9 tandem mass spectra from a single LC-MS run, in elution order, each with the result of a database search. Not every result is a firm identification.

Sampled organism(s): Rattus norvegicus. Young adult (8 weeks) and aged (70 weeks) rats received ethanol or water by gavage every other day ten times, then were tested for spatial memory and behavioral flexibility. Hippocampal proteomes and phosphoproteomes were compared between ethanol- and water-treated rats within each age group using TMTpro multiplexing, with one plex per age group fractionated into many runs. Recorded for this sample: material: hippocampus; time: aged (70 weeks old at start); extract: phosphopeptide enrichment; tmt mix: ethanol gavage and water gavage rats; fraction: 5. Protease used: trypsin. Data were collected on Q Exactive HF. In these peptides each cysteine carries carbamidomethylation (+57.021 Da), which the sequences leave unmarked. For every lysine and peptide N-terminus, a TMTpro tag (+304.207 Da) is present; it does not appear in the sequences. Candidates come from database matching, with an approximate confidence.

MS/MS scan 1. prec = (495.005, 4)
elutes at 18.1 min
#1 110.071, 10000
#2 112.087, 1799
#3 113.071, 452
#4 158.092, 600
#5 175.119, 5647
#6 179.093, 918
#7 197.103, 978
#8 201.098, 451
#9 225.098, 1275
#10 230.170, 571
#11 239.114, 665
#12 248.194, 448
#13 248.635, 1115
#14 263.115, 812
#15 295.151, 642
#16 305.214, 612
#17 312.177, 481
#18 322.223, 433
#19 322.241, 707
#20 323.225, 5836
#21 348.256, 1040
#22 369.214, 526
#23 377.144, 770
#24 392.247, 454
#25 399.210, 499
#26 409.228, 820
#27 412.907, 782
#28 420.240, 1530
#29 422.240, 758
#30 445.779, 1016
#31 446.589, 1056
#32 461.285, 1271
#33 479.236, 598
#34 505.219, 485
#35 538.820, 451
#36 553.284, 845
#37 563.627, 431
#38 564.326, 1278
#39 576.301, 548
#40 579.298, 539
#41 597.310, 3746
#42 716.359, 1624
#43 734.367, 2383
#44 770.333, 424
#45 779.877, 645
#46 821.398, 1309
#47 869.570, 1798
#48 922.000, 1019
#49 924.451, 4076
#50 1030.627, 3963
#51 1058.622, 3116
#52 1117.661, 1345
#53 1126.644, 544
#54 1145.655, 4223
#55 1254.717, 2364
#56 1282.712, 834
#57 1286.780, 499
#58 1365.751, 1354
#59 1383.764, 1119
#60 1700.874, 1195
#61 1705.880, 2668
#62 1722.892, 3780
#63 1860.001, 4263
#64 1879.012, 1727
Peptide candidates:
- DKS[+79.9663]HSHTPSHR	99%
Monoisotopic mass: 1975.9875 Da
Share of listed intensity explained: 47%
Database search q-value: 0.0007
Stretches of unproven order: K2-H4
Ion assignments: 110.071 [immonium H], 112.087 [immonium R-NH3], 158.092 [y1-NH3], 175.119 [y1], 197.103 [int HS-CO], 225.098 [int HS], 239.114 [int HT], 248.635 [y4 2+], 295.151 [y2-NH3], 305.214 [cleaved tag], 312.177 [y2], 392.247 [a1], 399.210 [y3], 420.240 [b1], 461.285 [b3-H3PO4 2+], 479.236 [y4-NH3], 579.298 [y5-H2O], 597.310 [y5], 716.359 [y6-H2O], 734.367 [y6], 821.398 [y7], 1058.622 [b4-H3PO4], 1145.655 [b5-H3PO4], 1282.712 [b6-H3PO4], 1383.764 [b7-H3PO4]

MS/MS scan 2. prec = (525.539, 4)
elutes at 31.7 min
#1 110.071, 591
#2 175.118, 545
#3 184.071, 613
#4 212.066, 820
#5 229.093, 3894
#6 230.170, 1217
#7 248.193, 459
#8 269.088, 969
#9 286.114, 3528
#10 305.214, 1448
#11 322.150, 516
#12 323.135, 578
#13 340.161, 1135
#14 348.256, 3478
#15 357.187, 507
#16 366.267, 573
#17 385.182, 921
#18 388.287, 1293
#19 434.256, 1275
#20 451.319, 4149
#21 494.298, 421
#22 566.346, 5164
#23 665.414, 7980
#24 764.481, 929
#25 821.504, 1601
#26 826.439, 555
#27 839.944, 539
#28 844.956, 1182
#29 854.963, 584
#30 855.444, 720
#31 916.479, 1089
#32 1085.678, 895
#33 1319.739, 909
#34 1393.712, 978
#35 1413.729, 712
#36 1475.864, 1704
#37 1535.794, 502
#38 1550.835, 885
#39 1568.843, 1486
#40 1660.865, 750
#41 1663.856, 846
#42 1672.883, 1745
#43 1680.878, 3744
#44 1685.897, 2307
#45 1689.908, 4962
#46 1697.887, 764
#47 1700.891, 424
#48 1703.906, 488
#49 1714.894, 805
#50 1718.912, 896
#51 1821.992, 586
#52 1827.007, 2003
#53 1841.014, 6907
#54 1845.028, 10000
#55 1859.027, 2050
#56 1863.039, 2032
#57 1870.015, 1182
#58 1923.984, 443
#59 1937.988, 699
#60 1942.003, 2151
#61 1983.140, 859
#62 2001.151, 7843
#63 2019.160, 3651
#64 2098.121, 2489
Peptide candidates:
- EQRES[+79.9663]SKDK	80%
- EQRESS[+79.9663]KDK	10%
The fragments leave the site open.
Ion assignments under the best match: 305.214 [cleaved tag], 434.256 [b1], 451.319 [y1], 566.346 [y2], 916.479 [b5-H3PO4], 1085.678 [y4], 1550.835 [b8-H3PO4]

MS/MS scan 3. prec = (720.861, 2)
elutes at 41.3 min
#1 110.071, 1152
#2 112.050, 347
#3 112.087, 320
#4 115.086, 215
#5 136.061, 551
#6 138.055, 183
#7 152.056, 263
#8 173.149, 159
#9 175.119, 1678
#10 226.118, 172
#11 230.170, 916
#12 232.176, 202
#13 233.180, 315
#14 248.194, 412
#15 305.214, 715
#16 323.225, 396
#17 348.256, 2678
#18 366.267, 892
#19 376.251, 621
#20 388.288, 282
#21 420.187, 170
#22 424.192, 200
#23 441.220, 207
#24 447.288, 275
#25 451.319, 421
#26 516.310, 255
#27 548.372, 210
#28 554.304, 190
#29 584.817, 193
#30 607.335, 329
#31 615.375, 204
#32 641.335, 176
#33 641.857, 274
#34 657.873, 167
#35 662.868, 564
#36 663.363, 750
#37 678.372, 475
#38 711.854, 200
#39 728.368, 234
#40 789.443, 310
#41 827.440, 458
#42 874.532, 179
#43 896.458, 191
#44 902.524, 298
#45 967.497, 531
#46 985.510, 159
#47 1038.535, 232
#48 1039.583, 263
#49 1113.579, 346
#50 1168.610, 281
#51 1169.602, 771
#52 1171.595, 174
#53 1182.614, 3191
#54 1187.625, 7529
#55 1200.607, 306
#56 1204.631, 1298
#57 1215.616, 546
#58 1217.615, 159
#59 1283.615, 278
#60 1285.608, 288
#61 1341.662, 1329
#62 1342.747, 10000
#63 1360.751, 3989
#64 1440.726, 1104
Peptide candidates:
- AAS[+79.9663]VSSLHER	99%
Monoisotopic mass: 1439.7094 Da
Share of listed intensity explained: 22%
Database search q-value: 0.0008
Stretches of unproven order: H8-E9
Ion assignments: 110.071 [immonium H], 112.087 [immonium R-NH3], 175.119 [y1], 305.214 [cleaved tag], 348.256 [a1], 376.251 [b1], 424.192 [y3-NH3], 441.220 [y3], 447.288 [b2], 516.310 [b3-H3PO4], 554.304 [y4], 584.817 [b9-H3PO4 2+], 615.375 [b4-H3PO4], 641.335 [y5], 711.854 [precursor-H2O 2+], 728.368 [y6], 789.443 [b6-H3PO4], 827.440 [y7], 896.458 [y8-H3PO4], 902.524 [b7-H3PO4], 967.497 [y9-H3PO4], 1039.583 [b8-H3PO4]

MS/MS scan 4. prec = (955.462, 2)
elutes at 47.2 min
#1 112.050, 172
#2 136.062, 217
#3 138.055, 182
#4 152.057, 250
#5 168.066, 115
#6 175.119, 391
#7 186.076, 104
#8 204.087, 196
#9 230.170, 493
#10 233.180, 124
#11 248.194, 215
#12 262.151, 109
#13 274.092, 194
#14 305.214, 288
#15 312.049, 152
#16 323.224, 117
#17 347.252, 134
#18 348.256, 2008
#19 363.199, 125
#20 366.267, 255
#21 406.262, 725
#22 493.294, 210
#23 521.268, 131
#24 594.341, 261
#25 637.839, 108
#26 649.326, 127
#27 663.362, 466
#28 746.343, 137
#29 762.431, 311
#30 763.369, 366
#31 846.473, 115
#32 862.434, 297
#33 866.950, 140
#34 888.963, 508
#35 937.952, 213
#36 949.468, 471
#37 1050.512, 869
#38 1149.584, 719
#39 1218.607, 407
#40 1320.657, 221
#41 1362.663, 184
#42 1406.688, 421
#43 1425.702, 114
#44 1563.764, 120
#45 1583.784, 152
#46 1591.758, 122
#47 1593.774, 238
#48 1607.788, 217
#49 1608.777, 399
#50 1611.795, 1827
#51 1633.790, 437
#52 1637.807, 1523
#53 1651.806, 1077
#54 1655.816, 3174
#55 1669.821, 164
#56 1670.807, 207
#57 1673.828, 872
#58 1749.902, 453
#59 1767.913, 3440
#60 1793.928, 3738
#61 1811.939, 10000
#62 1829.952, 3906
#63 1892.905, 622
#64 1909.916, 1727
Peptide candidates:
- TSTS[+79.9663]VTSVNQASTSR	99%
Monoisotopic mass: 1908.9115 Da
Share of listed intensity explained: 18%
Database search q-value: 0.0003
Stretches of unproven order: A11-S12
Ion assignments: 175.119 [y1], 262.151 [y2], 305.214 [cleaved tag], 363.199 [y3], 406.262 [b1], 493.294 [b2], 521.268 [y5], 594.341 [b3], 649.326 [y6], 663.362 [b4-H3PO4], 746.343 [y7-NH3], 762.431 [b5-H3PO4], 763.369 [y7], 862.434 [y8], 949.468 [y9], 1050.512 [y10], 1149.584 [y11], 1218.607 [y12-H3PO4], 1406.688 [y14-H3PO4], 1909.916 [precursor]

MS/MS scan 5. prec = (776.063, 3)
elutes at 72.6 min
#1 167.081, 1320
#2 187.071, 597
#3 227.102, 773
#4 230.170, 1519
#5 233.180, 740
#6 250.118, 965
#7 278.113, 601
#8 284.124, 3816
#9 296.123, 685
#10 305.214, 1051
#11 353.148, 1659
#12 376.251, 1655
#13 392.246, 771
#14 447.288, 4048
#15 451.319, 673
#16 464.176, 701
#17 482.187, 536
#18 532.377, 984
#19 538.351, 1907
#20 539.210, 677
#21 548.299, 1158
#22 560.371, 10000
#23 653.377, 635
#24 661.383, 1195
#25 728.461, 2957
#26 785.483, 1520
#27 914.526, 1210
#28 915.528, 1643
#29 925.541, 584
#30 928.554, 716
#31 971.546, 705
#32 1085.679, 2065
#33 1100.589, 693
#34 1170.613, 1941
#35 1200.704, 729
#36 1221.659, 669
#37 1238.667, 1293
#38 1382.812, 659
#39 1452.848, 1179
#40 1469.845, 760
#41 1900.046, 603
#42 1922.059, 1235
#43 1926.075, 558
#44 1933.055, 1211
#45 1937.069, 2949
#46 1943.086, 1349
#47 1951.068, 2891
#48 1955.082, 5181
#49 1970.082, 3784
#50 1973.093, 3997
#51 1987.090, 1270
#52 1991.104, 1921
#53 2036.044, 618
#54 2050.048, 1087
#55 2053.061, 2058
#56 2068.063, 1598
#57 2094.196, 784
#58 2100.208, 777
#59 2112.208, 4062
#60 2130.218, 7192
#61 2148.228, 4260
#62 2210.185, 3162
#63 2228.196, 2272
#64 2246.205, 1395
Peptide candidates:
- SS[+79.9663]SISS[+79.9663]IDKDSK	30%
- SSS[+79.9663]ISS[+79.9663]IDKDSK	25%
- SS[+79.9663]SIS[+79.9663]SIDKDSK	20%
- SSS[+79.9663]IS[+79.9663]SIDKDSK	15%
The fragments leave the site open.
Ion assignments under the best match: 305.214 [cleaved tag], 392.246 [b1], 451.319 [y1], 538.351 [y2], 548.299 [b3-H3PO4], 653.377 [y3], 661.383 [b4-H3PO4], 1085.679 [y4], 1200.704 [y5], 1382.812 [y7-H3PO4], 1469.845 [y8-H3PO4]

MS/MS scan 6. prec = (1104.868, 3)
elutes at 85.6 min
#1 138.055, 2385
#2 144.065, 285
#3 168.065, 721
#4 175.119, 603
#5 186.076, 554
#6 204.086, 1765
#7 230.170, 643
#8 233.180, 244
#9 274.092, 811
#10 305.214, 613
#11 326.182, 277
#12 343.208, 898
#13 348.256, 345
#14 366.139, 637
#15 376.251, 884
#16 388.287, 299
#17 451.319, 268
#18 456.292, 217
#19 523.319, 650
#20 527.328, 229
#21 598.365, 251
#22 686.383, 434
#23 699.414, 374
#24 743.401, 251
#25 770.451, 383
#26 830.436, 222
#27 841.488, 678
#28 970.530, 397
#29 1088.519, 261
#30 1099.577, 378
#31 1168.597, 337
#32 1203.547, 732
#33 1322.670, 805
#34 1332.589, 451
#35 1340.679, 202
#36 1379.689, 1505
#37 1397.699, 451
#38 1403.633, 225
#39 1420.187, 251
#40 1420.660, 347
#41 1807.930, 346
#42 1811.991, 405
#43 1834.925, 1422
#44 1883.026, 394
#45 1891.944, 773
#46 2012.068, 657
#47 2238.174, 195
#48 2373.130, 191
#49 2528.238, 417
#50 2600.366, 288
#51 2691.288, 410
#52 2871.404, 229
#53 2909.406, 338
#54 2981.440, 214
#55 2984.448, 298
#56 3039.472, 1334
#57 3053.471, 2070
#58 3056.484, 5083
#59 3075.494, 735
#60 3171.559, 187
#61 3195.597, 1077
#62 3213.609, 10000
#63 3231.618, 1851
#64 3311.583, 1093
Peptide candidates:
- AFYGSEEDEAKGPGS[+79.9663]EEAATAALPAR	99%
Monoisotopic mass: 3311.5844 Da
Share of listed intensity explained: 28%
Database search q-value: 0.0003
Stretches of unproven order: K11-S15, P24-A25
Ion assignments: 175.119 [y1], 305.214 [cleaved tag], 326.182 [y3-NH3], 343.208 [y3], 348.256 [a1], 376.251 [b1], 456.292 [y4], 523.319 [b2], 527.328 [y5], 598.365 [y6], 686.383 [b3], 699.414 [y7], 743.401 [b4], 770.451 [y8], 830.436 [b5], 841.488 [y9], 970.530 [y10], 1088.519 [b7], 1099.577 [y11], 1168.597 [y12-H3PO4], 1203.547 [b8], 1322.670 [y14-H3PO4], 1332.589 [b9], 1379.689 [y15-H3PO4], 1403.633 [b10], 1420.187 [y25-H3PO4 2+], 1811.991 [y16-H3PO4], 1883.026 [y17-H3PO4], 1891.944 [y16-H2O], 2012.068 [y18-H3PO4]

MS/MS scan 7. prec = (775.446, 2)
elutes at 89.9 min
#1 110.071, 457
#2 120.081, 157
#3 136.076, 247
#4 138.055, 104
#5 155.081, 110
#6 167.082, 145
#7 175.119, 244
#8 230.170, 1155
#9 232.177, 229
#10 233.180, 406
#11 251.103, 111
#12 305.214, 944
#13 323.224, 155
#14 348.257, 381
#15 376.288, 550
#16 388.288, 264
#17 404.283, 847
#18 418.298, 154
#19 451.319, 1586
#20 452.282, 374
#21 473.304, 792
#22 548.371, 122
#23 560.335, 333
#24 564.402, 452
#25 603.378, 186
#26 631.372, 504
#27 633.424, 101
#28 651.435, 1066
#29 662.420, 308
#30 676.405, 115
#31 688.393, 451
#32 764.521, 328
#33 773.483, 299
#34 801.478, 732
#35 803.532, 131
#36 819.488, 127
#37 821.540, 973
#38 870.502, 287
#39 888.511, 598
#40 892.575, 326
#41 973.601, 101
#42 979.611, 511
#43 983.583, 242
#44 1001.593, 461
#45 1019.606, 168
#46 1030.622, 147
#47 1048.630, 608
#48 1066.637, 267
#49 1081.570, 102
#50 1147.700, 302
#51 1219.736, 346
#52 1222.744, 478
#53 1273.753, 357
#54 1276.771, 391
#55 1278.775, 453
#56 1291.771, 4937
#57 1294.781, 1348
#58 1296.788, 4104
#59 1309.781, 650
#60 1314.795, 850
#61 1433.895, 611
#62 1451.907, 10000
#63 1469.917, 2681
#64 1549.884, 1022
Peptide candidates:
- VS[+79.9663]SAGLSLK	98%
Monoisotopic mass: 1548.8774 Da
Share of listed intensity explained: 28%
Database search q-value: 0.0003
Stretches of unproven order: none
Ion assignments: 305.214 [cleaved tag], 376.288 [a1], 404.283 [b1], 451.319 [y1], 473.304 [b2-H3PO4], 560.335 [b3-H3PO4], 564.402 [y2], 631.372 [b4-H3PO4], 633.424 [y3-H2O], 651.435 [y3], 688.393 [b5-H3PO4], 764.521 [y4], 801.478 [b6-H3PO4], 803.532 [y5-H2O], 821.540 [y5], 888.511 [b7-H3PO4], 892.575 [y6], 979.611 [y7], 1001.593 [b8-H3PO4], 1048.630 [y8-H3PO4], 1081.570 [b8-H2O], 1549.884 [precursor]

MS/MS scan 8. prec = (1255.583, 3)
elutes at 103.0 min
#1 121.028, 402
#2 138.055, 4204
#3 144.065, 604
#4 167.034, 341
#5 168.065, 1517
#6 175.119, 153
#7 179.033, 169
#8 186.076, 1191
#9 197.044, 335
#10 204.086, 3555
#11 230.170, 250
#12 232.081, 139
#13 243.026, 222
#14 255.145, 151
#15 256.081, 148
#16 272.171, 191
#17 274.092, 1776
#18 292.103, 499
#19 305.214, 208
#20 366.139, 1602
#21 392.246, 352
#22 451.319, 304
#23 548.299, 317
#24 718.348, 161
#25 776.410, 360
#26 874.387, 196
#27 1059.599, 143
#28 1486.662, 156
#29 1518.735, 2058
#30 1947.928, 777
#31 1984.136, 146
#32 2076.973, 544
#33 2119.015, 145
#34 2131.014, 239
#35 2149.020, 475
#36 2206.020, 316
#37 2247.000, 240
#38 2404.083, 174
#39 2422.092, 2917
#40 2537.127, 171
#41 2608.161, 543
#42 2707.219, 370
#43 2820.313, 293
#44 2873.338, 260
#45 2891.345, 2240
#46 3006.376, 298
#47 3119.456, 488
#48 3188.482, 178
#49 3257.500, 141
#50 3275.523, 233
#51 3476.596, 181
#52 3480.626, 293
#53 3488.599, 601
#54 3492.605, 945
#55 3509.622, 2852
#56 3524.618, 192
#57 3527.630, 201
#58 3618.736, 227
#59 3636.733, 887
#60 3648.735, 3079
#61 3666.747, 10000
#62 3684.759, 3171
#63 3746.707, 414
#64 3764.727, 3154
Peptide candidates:
- SSS[+79.9663]LDALVADSEEEGRSEPPICYAVGSQSSPR	60%
- SS[+79.9663]SLDALVADSEEEGRSEPPICYAVGSQSSPR	35%
The fragments leave the site open.
Ion assignments under the best match: 175.119 [y1], 255.145 [y2-NH3], 272.171 [y2], 305.214 [cleaved tag], 392.246 [b1], 548.299 [b3-H3PO4], 718.348 [y7], 776.410 [b5-H3PO4], 874.387 [b5], 1059.599 [b8-H3PO4], 1518.735 [y14], 1947.928 [y18], 2076.973 [y19], 2149.020 [b18-H3PO4], 2206.020 [y20], 2247.000 [b18], 2404.083 [y22-H2O], 2422.092 [y22], 2537.127 [y23], 2608.161 [y24], 2707.219 [y25], 2820.313 [y26], 2873.338 [y27-H2O], 2891.345 [y27], 3006.376 [y28], 3119.456 [y29], 3188.482 [y30-H3PO4], 3275.523 [y31-H3PO4], 3764.727 [precursor]

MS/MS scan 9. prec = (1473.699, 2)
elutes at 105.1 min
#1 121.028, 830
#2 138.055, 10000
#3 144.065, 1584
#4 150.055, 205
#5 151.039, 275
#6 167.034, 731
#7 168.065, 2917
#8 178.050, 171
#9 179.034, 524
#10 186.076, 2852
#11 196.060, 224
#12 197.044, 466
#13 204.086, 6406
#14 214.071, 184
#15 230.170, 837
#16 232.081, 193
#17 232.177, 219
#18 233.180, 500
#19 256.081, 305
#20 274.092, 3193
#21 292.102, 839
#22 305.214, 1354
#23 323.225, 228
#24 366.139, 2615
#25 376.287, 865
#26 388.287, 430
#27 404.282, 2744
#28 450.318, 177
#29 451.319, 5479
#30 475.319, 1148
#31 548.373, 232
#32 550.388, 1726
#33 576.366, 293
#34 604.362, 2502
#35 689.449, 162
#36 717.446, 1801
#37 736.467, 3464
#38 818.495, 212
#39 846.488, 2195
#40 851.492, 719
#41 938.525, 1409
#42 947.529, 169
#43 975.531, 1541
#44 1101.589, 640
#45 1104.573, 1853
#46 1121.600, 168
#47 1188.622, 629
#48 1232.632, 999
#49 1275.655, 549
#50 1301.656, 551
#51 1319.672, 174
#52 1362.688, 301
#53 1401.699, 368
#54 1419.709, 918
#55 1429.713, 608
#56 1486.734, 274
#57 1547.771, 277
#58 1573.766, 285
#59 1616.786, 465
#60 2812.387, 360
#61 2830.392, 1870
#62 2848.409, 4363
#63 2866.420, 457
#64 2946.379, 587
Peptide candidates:
- VAELEEEQS[+79.9663]QGSSSYSDWVK	99%
Monoisotopic mass: 2945.3829 Da
Share of listed intensity explained: 45%
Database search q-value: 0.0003
Stretches of unproven order: none
Ion assignments: 305.214 [cleaved tag], 376.287 [a1], 404.282 [b1], 451.319 [y1], 475.319 [b2], 550.388 [y2], 576.366 [a3], 604.362 [b3], 689.449 [a4], 717.446 [b4], 736.467 [y3], 818.495 [a5], 846.488 [b5], 851.492 [y4], 938.525 [y5], 975.531 [b6], 1101.589 [y6], 1104.573 [b7], 1188.622 [y7], 1232.632 [b8], 1275.655 [y8], 1301.656 [b9-H3PO4], 1362.688 [y9], 1401.699 [y10-H2O], 1419.709 [y10], 1429.713 [b10-H3PO4], 1486.734 [b11-H3PO4], 1547.771 [y11], 1573.766 [b12-H3PO4], 1616.786 [y12-H3PO4], 2946.379 [precursor]